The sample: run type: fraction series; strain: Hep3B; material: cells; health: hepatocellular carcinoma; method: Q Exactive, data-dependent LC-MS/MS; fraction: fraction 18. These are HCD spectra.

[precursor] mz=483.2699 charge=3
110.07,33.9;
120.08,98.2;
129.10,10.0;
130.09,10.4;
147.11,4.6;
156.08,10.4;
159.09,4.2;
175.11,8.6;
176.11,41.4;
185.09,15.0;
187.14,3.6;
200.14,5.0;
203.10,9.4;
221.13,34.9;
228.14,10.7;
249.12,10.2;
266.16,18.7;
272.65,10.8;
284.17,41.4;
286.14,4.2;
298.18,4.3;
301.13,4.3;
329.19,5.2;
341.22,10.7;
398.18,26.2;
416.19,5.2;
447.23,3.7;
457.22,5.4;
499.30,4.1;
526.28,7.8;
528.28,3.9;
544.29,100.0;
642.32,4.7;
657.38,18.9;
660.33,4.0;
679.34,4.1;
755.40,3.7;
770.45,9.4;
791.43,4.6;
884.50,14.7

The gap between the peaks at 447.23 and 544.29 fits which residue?
A difference of 97.06 is observed; it matches proline (P), residue mass 97.05.

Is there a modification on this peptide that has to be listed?
No modification to report.

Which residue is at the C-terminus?
Lysine (K).

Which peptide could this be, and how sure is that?
- FTTTLNLLPYHK | confident, 99%

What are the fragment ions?
immonium H 110.07 | immonium F 120.08 | y1-H2O 129.10 | y1-NH3 130.09 | y1 147.11 | internal TT-CO 175.11 | internal TT-H2O 185.09 | internal LN-CO 200.14 | internal TT 203.10 | a2 221.13 | internal LN 228.14 | b2 249.12 | y2-H2O 266.16 | y4++ 272.65 | y2 284.17 | internal YH 301.13 | y5++ 329.19 | internal LNL 341.22 | internal PYH 398.18 | y3 447.23 | y8++ 499.30 | y4 544.29 | y5 657.38 | b6-H2O 660.33 | y6 770.45 | b7 791.43 | y7 884.50

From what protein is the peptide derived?
Nardilysin (NRDC, O43847), residues 1137 to 1148.